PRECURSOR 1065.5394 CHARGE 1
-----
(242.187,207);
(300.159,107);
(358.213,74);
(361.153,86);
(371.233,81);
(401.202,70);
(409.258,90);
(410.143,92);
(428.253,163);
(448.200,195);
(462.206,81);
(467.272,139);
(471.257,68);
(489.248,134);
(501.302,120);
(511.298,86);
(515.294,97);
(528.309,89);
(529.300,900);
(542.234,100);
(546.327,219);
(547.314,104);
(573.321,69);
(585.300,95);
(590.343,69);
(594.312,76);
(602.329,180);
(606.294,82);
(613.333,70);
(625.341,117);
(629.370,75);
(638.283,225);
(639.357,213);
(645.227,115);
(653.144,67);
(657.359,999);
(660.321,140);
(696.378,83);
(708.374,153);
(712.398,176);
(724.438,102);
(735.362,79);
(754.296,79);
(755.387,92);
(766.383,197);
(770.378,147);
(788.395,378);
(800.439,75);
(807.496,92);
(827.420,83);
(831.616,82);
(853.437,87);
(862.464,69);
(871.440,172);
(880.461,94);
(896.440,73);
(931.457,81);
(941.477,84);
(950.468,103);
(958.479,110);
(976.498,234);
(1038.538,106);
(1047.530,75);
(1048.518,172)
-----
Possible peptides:
#1 GELKTQMTSA (0.99)
PTMs: none
Molecular formula: C43H76N12O17S
Theoretical neutral mass: 1064.5172 Da
Precursor error: +14.0 ppm
Matched intensity: 55%
Protein: DNA-dependent protein kinase catalytic subunit (PRKDC, P78527)
Protein positions: 202-211
Protein's organism: Homo sapiens
Observed mass: 1064.532 Da
Labelled peaks:
-----
(242.187,207) = internal-LK;
(300.159,107) = b3;
(358.213,74) = internal-KTQ;
(361.153,86) = internal-TQM;
(371.233,81) = internal-ELK;
(401.202,70) = ?;
(409.258,90) = ?;
(410.143,92) = ?;
(428.253,163) = b4;
(448.200,195) = ?;
(462.206,81) = internal-TQMT;
(467.272,139) = ?;
(471.257,68) = ?;
(489.248,134) = internal-KTQM;
(501.302,120) = a5;
(511.298,86) = b5-H2O;
(515.294,97) = ?;
(528.309,89) = ?;
(529.300,900) = b5;
(542.234,100) = ?;
(546.327,219) = ?;
(547.314,104) = ?;
(573.321,69) = ?;
(585.300,95) = ?;
(590.343,69) = ?;
(594.312,76) = ?;
(602.329,180) = ?;
(606.294,82) = ?;
(613.333,70) = ?;
(625.341,117) = ?;
(629.370,75) = a6;
(638.283,225) = y6;
(639.357,213) = b6-H2O;
(645.227,115) = ?;
(653.144,67) = ?;
(657.359,999) = b6;
(660.321,140) = ?;
(696.378,83) = ?;
(708.374,153) = ?;
(712.398,176) = ?;
(724.438,102) = ?;
(735.362,79) = ?;
(754.296,79) = ?;
(755.387,92) = ?;
(766.383,197) = y7;
(770.378,147) = b7-H2O;
(788.395,378) = b7;
(800.439,75) = ?;
(807.496,92) = ?;
(827.420,83) = ?;
(831.616,82) = ?;
(853.437,87) = ?;
(862.464,69) = ?;
(871.440,172) = b8-H2O;
(880.461,94) = ?;
(896.440,73) = ?;
(931.457,81) = ?;
(941.477,84) = ?;
(950.468,103) = ?;
(958.479,110) = b9-H2O;
(976.498,234) = b9;
(1038.538,106) = ?;
(1047.530,75) = precursor-H2O;
(1048.518,172) = precursor-NH3
-----

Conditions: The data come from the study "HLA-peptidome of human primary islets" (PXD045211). The biological source of the sample is Homo sapiens. Proteolytic digestion was not part of the sample preparation. Instrument of acquisition: timsTOF SCP.